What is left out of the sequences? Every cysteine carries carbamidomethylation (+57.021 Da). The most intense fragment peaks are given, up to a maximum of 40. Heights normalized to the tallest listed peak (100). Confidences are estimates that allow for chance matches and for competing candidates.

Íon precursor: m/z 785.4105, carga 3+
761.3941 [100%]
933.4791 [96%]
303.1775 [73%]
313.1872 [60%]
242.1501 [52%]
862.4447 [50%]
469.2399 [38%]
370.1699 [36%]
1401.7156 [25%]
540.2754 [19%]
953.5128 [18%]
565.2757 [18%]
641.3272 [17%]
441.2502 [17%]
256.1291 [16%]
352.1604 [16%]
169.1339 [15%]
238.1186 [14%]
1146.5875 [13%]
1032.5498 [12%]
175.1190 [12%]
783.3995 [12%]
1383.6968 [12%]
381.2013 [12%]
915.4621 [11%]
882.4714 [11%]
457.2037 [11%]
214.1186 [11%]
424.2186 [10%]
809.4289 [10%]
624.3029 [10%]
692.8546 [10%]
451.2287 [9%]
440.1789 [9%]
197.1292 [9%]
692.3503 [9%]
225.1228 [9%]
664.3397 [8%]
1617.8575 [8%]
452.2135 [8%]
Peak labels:
ion	m/z
y1 +R	175.1190
y3 +GA	303.1775
y5 +FD	565.2757
y6 +V	664.3397
y7 +P	761.3941
y7++	381.2013
y8 +T	862.4447
y9 +A	933.4791
y10 +V	1032.5498
y11 +N	1146.5875
y14 +PGT	1401.7156
b2 +LQ	242.1501
b3 +A	313.1872
b8	783.3995
b9 +V	882.4714
b10 +A	953.5128
y9-H2O	915.4621
y14-H2O	1383.6968
y14-H2O++	692.3503
b2-NH3	225.1228
internal-PV-CO	169.1339
internal-PV	197.1292
internal-NV	214.1186
internal-PGT-H2O	238.1186
internal-PGT	256.1291
internal-PGTN	370.1699
internal-PGTNV	469.2399
internal-PGTNVA	540.2754
y14-H2O++ iso1	692.8546
Assignment: LQAIGADNVAPGTNVATPVFDGAR 99%
Bonds covered: 14 of 23
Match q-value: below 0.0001
Residues the ladder does not order: L1-Q2, I4-N8, P11-T13, F20-D21, G22-A23

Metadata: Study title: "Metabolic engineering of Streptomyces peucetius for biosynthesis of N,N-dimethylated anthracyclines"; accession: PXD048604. This sample is of Streptomyces peucetius subsp. caesius origin. The protein sample was treated with trypsin for digestion. Instrument = Q Exactive HF; fragmentation = HCD.